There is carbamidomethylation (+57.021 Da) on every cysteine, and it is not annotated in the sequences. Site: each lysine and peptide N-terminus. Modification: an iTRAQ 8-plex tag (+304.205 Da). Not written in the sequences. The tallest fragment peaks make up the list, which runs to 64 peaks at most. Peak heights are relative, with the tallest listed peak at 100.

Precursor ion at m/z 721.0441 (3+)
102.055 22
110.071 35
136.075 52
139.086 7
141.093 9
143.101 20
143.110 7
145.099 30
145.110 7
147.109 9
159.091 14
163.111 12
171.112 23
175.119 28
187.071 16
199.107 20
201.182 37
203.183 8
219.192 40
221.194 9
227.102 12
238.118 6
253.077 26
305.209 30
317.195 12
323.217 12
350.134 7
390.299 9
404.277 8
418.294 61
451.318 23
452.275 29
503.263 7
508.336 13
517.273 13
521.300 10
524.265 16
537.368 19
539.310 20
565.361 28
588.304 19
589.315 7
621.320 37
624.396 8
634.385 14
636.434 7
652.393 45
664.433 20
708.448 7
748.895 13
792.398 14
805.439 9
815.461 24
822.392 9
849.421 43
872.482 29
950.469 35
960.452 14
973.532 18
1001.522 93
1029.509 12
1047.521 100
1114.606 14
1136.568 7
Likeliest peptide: FSLYGEIPTGGFAAEAAR - 99%
Mods: only the fixed ones
Chemical formula: C92[13C]7H149N24[15N]O29
Calculated monoisotopic mass: 2160.1158 Da
Intensity explained: 54%
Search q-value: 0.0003
From protein: Dual oxidase 2 (C7M84_007989, A0A423TAV6)
Precursor neutral mass: 2160.110 Da
Residues the ladder does not order: G11-F12, A14-E15
Fragment matches: 102.055 = E immonium | 136.075 = Y immonium | 171.112 = internal PT-CO | 175.119 = y1 | 187.071 = internal GE | 199.107 = internal PT | 317.195 = y3 | 350.134 = internal YGE | 452.275 = b1 | 517.273 = y5 | 521.300 = b2-H2O | 524.265 = y11^2+ | 539.310 = b2 | 588.304 = y6 | 624.396 = a3 | 634.385 = b3-H2O | 652.393 = b3 | 792.398 = y8 | 815.461 = b4 | 849.421 = y9 | 872.482 = b5 | 950.469 = y10 | 973.532 = a6 | 1001.522 = b6 | 1029.509 = y11-H2O | 1047.521 = y11 | 1114.606 = b7

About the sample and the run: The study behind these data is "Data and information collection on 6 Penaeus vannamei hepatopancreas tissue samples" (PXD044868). The biological material was derived from Penaeus vannamei. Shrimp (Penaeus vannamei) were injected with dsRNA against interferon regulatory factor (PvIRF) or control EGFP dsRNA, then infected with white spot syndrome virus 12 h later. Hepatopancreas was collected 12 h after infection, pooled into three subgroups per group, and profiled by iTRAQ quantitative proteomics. The protease here was trypsin. Mass spectrometer used: Q Exactive HF.